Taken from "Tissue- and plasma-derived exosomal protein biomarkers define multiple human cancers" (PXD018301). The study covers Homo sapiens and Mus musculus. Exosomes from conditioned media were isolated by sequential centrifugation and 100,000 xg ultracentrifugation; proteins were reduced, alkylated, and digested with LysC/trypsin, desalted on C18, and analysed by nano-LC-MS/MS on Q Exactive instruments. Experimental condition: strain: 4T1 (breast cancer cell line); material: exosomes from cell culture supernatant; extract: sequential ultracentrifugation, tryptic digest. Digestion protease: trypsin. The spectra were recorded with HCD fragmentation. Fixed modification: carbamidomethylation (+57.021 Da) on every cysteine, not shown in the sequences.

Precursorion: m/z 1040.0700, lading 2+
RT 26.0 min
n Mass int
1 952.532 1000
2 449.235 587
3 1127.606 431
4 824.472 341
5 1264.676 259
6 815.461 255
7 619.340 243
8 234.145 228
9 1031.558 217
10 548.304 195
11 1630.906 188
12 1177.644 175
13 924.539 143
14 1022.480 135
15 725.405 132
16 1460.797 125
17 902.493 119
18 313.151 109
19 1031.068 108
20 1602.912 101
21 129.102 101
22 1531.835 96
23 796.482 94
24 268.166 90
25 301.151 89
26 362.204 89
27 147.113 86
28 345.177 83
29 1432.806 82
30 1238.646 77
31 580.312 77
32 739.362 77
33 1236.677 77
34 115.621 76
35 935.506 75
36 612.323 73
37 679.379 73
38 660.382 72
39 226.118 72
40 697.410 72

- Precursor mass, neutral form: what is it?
  2078.125 Da, where the mass equals 2 times (m/z − 1.00728).

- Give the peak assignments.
  147.113 y1
234.145 y2
362.204 y3
449.235 y4
548.304 y5
619.340 y6
815.461 y8
902.493 y9
1127.606 y11
612.323 b5
725.405 b6
824.472 b7
952.532 b8
1177.644 b10
1264.676 b11
1460.797 b13
1531.835 b14
1630.906 b15
129.102 y1-H2O
345.177 y3-NH3
1238.646 y12-NH3
935.506 b8-NH3
697.410 a6
796.482 a7
924.539 a8
1236.677 a11
1432.806 a13
1602.912 a15
1031.068 precursor-H2O++
1031.558 precursor-NH3++
226.118 internal-QP
268.166 internal-PVA
313.151 internal-PQS
580.312 internal-PQSPVA

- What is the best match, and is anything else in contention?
  RQAQQIVQPQSPVAVSQSK
Estimated confidence: 0.99
Not ruled out: nothing close

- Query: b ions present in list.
  b5, b6, b7, b8, b10, b11, b13, b14 and b15.

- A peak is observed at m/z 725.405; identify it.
  m/z 725.405 is assigned as b6, that is, the first 6 residues (RQAQQI), charge 1+.

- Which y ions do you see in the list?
  y1, y2, y3, y4, y5, y6, y8, y9 and y11.

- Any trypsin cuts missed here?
  Missed cleavage count: 1; located after R1.